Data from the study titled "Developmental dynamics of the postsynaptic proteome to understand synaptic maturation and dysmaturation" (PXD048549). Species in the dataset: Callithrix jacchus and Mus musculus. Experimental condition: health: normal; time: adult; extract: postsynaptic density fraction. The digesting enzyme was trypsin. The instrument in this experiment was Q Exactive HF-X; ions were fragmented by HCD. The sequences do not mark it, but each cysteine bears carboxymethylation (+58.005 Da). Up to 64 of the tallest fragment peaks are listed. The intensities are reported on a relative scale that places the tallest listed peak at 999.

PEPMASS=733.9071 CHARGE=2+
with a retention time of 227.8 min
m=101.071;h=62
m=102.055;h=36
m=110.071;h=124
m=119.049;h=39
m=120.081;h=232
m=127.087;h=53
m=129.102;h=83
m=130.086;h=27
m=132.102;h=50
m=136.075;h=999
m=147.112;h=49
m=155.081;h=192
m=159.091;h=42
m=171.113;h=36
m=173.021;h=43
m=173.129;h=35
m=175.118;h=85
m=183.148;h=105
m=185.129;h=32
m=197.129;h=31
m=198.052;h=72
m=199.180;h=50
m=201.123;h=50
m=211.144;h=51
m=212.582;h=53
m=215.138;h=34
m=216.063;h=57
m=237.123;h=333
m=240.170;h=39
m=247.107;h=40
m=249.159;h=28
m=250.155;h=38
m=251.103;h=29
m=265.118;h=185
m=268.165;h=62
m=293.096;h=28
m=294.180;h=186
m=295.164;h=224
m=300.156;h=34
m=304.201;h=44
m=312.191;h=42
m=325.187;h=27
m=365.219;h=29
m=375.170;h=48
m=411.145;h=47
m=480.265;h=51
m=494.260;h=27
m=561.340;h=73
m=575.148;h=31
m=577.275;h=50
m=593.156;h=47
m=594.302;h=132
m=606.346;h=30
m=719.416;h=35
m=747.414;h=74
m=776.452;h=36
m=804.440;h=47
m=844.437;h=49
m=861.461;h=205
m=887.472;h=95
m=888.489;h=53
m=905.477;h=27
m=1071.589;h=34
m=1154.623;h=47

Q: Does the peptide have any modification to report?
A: No reportable modification.

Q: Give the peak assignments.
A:
mz,ion
132.10,y1
295.16,y2
606.35,y5
155.08,b2
268.17,b3
365.22,b4
561.34,b6
747.41,b7
861.46,b8
1071.59,b10
250.16,b3-18
844.44,b8-17
1154.62,b11-18
127.09,a2
240.17,a3
183.15,int(PL-28)
197.13,int(PV)
211.14,int(PL)
215.14,int(IT)
237.12,int(TY-28)
247.11,int(TY-18)
265.12,int(TY)
294.18,int(PPV)
312.19,int(PIT)
325.19,int(NPI)
594.30,int(PPVWN)
136.08,immonium Y
159.09,immonium W

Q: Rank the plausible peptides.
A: GPLPPVWNPITYL (confidence 99%)

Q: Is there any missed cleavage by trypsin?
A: No.